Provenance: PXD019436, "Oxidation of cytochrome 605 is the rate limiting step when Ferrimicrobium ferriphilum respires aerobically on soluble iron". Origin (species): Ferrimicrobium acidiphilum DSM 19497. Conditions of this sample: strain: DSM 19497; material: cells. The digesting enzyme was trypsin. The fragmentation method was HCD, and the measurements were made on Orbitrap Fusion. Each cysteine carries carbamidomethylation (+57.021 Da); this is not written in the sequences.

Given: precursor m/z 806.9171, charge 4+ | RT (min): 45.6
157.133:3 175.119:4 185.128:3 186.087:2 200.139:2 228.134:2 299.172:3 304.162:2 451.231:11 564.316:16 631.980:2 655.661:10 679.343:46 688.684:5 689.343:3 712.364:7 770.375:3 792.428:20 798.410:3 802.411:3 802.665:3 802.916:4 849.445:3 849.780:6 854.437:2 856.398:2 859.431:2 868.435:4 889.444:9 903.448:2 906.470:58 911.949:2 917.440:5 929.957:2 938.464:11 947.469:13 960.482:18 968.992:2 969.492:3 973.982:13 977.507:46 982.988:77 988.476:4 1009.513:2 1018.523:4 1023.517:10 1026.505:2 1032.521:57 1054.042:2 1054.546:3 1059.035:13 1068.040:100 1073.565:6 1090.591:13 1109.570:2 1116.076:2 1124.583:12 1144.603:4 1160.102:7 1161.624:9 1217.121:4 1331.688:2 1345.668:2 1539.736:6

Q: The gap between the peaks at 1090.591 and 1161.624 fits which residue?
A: With a residue mass of 71.037, alanine (A) matches the gap of 71.033.

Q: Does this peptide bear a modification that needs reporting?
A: No.

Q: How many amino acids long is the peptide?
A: It contains 30 residues.

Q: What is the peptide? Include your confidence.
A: EQNSFLHGITFAGHPVSAAVALANLDIFER (confidence 99%)

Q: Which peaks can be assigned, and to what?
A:
  175.119 y(1)
  304.162 y(2)
  451.231 y(3)
  564.316 y(4)
  679.343 y(5)
  792.428 y(6)
  906.470 y(7)
  977.507 y(8)
  1090.591 y(9)
  1161.624 y(10)
  856.398 b(7)
  1026.505 b(9)
  1345.668 b(12)
  1539.736 b(14)
  770.375 b(14)^2
  868.435 b(16)^2
  911.949 b(17)^2
  947.469 b(18)^2
  631.980 b(18)^3
  982.988 b(19)^2
  655.661 b(19)^3
  1032.521 b(20)^2
  688.684 b(20)^3
  1068.040 b(21)^2
  712.364 b(21)^3
  1124.583 b(22)^2
  1160.102 b(23)^2
  1217.121 b(24)^2
  849.445 b(25)^3
  889.444 y(7)-NH3
  960.482 y(8)-NH3
  1073.565 y(9)-NH3
  1144.603 y(10)-NH3
  859.431 b(16)-H2O^2
  938.464 b(18)-H2O^2
  973.982 b(19)-H2O^2
  1023.517 b(20)-H2O^2
  1059.035 b(21)-H2O^2
  1116.076 b(22)-NH3^2
  802.411 p-H2O^4
  802.665 p-NH3^4
  157.133 int(AL-CO)
  185.128 int(AL)
  186.087 int(AN)
  200.139 int(NL-CO)
  228.134 int(NL)
  299.172 int(LAN)
  802.916 p-NH3^4 13C
  849.780 b(25)^3 13C